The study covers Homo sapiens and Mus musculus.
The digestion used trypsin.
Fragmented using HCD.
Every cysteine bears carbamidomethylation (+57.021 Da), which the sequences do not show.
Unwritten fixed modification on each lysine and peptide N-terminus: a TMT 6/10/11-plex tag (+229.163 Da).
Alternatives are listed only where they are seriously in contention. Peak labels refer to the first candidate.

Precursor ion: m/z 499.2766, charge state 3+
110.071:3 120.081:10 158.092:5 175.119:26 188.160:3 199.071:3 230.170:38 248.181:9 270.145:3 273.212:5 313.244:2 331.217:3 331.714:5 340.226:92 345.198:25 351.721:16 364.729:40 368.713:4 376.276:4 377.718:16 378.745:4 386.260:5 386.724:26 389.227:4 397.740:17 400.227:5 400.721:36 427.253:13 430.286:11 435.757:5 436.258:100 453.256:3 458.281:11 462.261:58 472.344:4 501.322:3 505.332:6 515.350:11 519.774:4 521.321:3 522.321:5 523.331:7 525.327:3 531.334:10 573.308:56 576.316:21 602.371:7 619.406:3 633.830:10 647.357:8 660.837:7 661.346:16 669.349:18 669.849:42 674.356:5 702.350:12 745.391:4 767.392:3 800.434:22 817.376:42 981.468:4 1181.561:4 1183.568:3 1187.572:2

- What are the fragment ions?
  120.081 = immonium F | 158.092 = y1-NH3 | 175.119 = y1 | 230.170 = cleaved tag | 331.714 = y3-NH3^2+ | 340.226 = y3^2+ | 345.198 = b1 | 389.227 = y4-NH3^2+ | 397.740 = y4^2+ | 430.286 = a2 | 453.256 = y5-H2O^2+ | 458.281 = b2 | 462.261 = y5^2+ | 505.332 = internal FK | 515.350 = y2-NH3 | 519.774 = y6^2+ | 573.308 = b3 | 576.316 = y7^2+ | 674.356 = a4 | 702.350 = b4 | 817.376 = b5

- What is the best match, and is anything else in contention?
  1) DIDEDFKR 0.99

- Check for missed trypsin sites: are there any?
  1 skipped, after K7.

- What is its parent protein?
  Atlastin-2 (ATL2, Q8NHH9, Homo sapiens), residues 315 to 322 (other genes whose proteins hold it: 1).

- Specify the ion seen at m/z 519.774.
  Peak m/z 519.774 -> y6^2+: the last 6 residues (DEDFKR), charge 2+.